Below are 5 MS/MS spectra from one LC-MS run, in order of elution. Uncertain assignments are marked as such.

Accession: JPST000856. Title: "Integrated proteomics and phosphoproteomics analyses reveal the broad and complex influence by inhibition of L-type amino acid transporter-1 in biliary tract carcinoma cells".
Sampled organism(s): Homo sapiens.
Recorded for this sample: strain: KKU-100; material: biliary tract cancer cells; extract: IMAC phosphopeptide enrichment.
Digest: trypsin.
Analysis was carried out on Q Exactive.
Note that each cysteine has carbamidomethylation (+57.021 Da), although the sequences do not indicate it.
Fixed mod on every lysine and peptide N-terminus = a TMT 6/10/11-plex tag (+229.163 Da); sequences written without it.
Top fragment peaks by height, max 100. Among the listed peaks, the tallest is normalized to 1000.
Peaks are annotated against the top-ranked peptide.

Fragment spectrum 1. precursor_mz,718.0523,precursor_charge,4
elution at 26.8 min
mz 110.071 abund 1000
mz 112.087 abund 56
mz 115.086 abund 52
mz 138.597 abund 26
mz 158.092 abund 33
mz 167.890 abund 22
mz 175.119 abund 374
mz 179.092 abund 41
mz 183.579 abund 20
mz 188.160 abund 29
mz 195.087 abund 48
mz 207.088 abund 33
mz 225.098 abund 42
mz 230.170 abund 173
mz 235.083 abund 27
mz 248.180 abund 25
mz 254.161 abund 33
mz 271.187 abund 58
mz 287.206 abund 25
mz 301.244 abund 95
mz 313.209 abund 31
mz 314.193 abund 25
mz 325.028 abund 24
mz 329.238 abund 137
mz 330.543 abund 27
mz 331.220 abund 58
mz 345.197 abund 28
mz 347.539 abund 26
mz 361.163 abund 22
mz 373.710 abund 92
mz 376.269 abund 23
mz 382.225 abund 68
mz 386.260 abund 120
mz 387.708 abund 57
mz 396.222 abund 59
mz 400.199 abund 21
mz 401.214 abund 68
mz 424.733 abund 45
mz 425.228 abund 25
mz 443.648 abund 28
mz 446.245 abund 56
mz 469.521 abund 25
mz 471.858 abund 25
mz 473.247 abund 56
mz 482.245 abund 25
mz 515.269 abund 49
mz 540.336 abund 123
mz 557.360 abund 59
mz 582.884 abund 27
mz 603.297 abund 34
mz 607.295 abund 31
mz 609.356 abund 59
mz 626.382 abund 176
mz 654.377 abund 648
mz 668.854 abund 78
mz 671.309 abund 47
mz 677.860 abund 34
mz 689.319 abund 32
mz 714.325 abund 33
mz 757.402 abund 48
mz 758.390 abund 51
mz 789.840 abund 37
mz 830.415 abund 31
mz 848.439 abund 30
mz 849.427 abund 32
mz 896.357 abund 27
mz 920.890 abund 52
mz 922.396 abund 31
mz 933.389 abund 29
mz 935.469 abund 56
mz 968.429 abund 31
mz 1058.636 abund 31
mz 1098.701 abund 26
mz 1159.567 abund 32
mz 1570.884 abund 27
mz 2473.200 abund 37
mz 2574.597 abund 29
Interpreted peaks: 175.119 (y1); 331.220 (y2); 446.245 (y3); 329.238 (b1); 386.260 (b2); 540.336 (b4); 654.377 (b5); 396.222 (b6^2); 424.733 (b7^2); 158.092 (y1-17); 313.209 (y2-18); 314.193 (y2-17); 515.269 (y4-98); 387.708 (b6-17^2); 301.244 (a1); 626.382 (a5); 195.087 (internal HG); 207.088 (internal HS-18); 225.098 (internal HS); 110.071 (immonium H); 112.087 (immonium R-17); 230.170 (cleaved tag)
Candidate sequences: {"VGPGNHGT(+79.97)EGSGGERHSDTDS(+79.97)DRR": "25%", "VGPGNHGTEGS(+79.97)GGERHSDTDS(+79.97)DRR": "25%", "VGPGNHGTEGSGGERHS(+79.97)DTDS(+79.97)DRR": "15%", "VGPGNHGTEGSGGERHSDT(+79.97)DS(+79.97)DRR": "15%", "another sequence or form": "20%"}
The fragments leave the site open.
Measured neutral mass: 2868.180 Da

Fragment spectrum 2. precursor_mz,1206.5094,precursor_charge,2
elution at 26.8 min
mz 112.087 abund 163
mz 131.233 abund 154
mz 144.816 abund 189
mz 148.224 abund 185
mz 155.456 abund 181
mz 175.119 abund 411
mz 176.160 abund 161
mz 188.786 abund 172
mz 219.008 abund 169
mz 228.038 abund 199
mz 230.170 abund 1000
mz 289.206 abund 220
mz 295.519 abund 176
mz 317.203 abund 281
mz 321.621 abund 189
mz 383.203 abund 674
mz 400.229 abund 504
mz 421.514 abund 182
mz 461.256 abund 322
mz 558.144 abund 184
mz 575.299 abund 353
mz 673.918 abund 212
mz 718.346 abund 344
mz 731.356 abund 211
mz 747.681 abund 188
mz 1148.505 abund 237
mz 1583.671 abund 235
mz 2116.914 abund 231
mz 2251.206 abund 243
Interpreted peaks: 175.119 (y1); 400.229 (y4); 718.346 (y8); 1583.671 (y19); 317.203 (b1); 461.256 (b3); 575.299 (b4); 383.203 (y4-17); 731.356 (b6-98); 289.206 (a1); 112.087 (immonium R-17); 230.170 (cleaved tag)
Candidate sequences: {"SSGNSS(+79.97)SSGSGSGSTSAGSSSPGAR": "25%", "SSGNS(+79.97)SSSGSGSGSTSAGSSSPGAR": "10%", "SSGNSSSS(+79.97)GSGSGSTSAGSSSPGAR": "10%", "SSGNSSS(+79.97)SGSGSGSTSAGSSSPGAR": "10%", "another sequence or form": "45%"}
The fragments leave the site open.
Measured neutral mass: 2411.004 Da

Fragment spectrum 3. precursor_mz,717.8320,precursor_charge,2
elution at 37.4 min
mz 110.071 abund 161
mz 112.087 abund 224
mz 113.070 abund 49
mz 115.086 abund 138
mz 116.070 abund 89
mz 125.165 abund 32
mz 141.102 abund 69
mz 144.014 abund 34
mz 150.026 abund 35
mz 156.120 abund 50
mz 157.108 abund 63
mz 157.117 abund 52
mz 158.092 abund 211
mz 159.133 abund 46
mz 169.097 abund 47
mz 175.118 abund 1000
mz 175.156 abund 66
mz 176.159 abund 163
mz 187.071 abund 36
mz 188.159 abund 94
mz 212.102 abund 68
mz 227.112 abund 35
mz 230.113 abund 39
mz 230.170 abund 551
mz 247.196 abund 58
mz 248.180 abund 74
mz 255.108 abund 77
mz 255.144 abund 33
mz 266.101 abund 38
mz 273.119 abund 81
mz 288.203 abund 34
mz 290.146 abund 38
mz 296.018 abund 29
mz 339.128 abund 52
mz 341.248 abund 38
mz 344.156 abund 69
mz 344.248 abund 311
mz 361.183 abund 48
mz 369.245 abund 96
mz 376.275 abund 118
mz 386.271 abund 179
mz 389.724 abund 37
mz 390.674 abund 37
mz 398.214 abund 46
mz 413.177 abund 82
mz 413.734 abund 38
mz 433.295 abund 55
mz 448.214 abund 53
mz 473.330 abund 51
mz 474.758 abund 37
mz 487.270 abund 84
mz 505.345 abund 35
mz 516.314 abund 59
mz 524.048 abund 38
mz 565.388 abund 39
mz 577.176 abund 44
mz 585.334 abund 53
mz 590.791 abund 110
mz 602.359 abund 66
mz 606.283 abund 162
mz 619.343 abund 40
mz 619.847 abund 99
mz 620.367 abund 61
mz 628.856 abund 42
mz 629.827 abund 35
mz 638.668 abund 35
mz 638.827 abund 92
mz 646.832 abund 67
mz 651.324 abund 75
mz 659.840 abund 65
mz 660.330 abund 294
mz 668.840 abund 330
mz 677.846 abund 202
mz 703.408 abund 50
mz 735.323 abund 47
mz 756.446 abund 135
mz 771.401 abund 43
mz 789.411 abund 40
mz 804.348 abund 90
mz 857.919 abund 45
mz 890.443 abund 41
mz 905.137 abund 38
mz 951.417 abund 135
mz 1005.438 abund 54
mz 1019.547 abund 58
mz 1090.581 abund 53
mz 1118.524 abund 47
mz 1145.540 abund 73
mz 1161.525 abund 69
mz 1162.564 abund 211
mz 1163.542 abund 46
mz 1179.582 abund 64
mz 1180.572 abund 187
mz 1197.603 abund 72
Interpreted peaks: 175.118 (y1); 290.146 (y2); 361.183 (y3); 448.214 (y4); 606.283 (y6); 735.323 (y7); 386.271 (b1); 157.108 (y1-18); 158.092 (y1-17); 273.119 (y2-17); 344.156 (y3-17); 804.348 (y8-98); 951.417 (y9-98); 516.314 (b2-17); 602.359 (b3-98); 1162.564 (b9-98); 505.345 (a2); 668.840 (precursor-98^2); 112.087 (immonium R-17); 230.170 (cleaved tag)
Candidate sequences: {"RFS(+79.97)EGTSADR": "98%"}
Source protein: 26S proteasome regulatory subunit 10B (PSMC6, P62333)
Measured neutral mass: 1433.649 Da
Order not shown by the fragments: F2-S3, G5-T6

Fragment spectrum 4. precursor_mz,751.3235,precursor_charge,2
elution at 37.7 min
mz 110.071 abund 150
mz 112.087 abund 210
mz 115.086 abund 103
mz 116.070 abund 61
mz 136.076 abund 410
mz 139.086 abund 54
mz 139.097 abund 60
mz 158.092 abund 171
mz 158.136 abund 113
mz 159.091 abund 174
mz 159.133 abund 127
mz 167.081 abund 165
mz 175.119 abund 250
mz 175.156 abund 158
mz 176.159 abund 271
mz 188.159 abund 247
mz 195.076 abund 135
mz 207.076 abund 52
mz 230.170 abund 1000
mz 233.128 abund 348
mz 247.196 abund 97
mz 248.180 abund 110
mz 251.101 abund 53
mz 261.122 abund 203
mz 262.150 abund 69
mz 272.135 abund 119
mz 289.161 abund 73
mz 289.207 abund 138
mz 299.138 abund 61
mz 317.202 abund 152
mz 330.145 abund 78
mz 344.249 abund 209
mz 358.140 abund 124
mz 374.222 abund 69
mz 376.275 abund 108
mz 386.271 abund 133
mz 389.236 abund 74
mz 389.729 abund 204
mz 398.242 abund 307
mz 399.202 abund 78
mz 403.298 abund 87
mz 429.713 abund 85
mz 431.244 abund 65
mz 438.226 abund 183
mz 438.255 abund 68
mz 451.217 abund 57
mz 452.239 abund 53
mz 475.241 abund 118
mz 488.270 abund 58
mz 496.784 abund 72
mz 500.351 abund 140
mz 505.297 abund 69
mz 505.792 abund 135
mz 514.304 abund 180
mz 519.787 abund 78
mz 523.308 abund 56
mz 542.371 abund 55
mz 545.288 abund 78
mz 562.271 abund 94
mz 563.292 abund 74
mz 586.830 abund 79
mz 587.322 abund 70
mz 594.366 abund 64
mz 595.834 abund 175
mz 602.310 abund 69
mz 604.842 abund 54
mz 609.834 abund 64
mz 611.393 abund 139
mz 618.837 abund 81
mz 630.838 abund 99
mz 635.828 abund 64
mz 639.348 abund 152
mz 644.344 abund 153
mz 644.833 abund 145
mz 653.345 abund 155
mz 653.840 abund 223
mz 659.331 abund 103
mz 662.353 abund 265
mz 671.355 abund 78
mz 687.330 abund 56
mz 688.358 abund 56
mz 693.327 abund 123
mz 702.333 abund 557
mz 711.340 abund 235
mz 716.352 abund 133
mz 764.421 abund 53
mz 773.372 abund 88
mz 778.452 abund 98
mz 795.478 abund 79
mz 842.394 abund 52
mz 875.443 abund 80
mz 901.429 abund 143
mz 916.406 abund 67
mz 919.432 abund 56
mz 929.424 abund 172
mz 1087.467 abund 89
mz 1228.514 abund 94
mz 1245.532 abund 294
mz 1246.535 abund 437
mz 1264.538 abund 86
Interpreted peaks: 175.119 (y1); 289.161 (y3); 475.241 (y4); 562.271 (y5); 317.202 (b1); 374.222 (b2); 431.244 (b3); 488.270 (b4); 545.288 (b5); 602.310 (b6); 659.331 (b7); 716.352 (b8); 773.372 (b9); 158.092 (y1-17); 272.135 (y3-17); 916.406 (y11-98); 1087.467 (y14-98); 842.394 (b10-98); 929.424 (b11-98); 289.207 (a1); 688.358 (a8); 702.333 (precursor-98^2); 112.087 (immonium R-17); 159.091 (immonium W); 230.170 (cleaved tag)
Candidate sequences: {"SGGGGGGGGS(+79.97)SWGGR": "90%", "SGGGGGGGGSS(+79.97)WGGR": "5%"}
The fragments leave the site open.
Source protein: Heterogeneous nuclear ribonucleoprotein A0 (HNRNPA0, Q13151)
Measured neutral mass: 1500.632 Da
Order not shown by the fragments: none

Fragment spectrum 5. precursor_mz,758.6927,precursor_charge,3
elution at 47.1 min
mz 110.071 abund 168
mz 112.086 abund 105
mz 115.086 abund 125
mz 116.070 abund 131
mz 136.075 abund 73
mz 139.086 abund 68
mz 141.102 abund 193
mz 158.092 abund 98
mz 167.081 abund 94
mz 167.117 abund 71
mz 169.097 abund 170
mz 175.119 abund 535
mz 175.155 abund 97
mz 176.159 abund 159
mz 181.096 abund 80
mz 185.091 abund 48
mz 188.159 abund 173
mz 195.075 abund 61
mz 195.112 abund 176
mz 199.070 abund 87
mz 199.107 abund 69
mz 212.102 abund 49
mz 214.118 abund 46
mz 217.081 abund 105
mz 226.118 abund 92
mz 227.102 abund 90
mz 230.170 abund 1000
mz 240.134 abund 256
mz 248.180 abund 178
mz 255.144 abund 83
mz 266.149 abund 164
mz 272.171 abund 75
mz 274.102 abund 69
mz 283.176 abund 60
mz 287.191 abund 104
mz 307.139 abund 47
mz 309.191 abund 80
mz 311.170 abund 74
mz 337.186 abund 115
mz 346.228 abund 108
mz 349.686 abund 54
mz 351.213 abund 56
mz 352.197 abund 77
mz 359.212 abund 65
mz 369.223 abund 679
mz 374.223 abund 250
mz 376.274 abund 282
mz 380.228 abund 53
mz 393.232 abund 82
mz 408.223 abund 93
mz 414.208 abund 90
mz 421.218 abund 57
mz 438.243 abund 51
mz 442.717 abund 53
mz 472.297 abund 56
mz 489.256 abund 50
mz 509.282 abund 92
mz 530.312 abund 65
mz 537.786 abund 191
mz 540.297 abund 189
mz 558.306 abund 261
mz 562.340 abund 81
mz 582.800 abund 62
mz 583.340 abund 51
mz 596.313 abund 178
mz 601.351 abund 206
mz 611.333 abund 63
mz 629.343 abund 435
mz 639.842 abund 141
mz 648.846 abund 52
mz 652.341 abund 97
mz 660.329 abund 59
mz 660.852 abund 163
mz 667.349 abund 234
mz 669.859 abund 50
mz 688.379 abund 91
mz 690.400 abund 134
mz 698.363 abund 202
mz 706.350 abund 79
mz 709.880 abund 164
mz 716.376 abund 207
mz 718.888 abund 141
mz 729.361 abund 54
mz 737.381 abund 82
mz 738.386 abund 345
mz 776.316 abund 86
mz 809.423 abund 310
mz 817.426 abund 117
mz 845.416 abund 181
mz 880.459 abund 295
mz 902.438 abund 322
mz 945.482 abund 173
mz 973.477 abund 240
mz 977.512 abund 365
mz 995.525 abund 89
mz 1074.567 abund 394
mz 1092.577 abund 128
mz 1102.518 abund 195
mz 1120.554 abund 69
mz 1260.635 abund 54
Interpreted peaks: 175.119 (y1); 181.096 (y3^2); 287.191 (b1); 601.351 (b5); 716.376 (b6); 817.426 (b7); 158.092 (y1-17); 583.340 (b5-18); 698.363 (b6-18); 688.379 (a6); 112.086 (immonium R-17); 230.170 (cleaved tag)
Candidate sequences: {"GTGGVDTAAVGGVFDVS(+79.97)NADR": "35%", "another sequence or form": "65%"}
Measured neutral mass: 2273.056 Da